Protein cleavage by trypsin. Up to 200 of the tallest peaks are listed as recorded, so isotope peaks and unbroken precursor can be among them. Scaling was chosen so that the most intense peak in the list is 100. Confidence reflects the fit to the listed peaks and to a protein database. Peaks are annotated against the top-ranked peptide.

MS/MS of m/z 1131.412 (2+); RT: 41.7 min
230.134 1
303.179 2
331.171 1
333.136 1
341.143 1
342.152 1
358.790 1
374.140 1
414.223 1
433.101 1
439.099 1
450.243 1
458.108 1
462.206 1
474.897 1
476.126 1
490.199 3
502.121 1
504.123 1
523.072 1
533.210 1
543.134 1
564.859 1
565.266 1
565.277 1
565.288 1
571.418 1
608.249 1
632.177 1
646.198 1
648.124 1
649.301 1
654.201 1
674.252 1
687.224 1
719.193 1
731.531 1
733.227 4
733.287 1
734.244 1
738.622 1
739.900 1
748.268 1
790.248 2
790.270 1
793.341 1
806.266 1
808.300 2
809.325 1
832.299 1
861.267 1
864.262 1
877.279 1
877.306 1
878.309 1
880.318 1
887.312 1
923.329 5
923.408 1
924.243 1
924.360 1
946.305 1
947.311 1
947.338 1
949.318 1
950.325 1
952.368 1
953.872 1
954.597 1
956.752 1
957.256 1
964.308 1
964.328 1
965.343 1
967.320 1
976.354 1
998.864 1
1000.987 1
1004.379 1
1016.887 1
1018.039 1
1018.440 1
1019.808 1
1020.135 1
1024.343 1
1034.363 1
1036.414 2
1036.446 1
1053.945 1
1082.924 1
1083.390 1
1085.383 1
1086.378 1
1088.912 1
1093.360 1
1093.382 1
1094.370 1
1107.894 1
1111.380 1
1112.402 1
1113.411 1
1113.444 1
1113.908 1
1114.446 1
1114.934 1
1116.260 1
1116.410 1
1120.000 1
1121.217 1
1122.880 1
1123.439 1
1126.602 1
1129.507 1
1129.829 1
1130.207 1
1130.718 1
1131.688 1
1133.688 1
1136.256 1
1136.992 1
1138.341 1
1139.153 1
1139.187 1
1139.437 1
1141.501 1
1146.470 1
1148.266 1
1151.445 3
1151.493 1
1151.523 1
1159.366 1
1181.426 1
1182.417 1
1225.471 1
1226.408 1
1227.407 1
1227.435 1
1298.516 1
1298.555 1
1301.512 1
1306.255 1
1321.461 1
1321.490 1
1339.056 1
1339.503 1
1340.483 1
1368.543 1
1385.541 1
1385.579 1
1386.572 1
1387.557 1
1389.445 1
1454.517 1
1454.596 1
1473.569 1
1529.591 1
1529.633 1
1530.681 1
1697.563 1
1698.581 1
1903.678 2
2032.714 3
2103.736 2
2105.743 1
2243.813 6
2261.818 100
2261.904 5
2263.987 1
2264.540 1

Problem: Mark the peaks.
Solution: y2 (303.179), y3 (450.243), y4 (565.277), y5 (808.300), y6 (923.329), y7 (1036.414), y8 (1151.445), y9 (1298.516), y10 (1385.541), y12 (1529.591), y14 (1903.678), y15 (2032.714), y16 (2103.736), b5 (490.199), b6 (733.227), b7 (790.248), b8 (877.279), b9 (964.308), b10 (1111.380), b11 (1226.408), b12 (1339.503), b13 (1454.517), b14 (1697.563), b4-H2O (341.143), b9-H2O (946.305), b10-H2O (1093.360), b12-H2O (1321.490), a10 (1083.390), precursor-NH3(2+) (1122.880), precursor (2261.818), internal-EMY(+79.97) (504.123), b9-H2O isotope (947.311), b11 isotope (1227.407), b14 isotope (1698.581)

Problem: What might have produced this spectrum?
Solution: SAAEMY(+79.97)GSSFDLDY(+79.97)DFQR (0.99)

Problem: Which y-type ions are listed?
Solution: y2, y3, y4, y5, y6, y7, y8, y9, y10, y12, y14, y15 and y16.

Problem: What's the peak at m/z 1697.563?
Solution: m/z 1697.563 is labelled b14, which refers to the first 14 residues (SAAEMYGSSFDLDY), charge 1+.

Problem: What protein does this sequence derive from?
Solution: Isoform C1 of Heterogeneous nuclear ribonucleoproteins C1/C2 (HNRNPC, P07910-2), residues 100 to 117.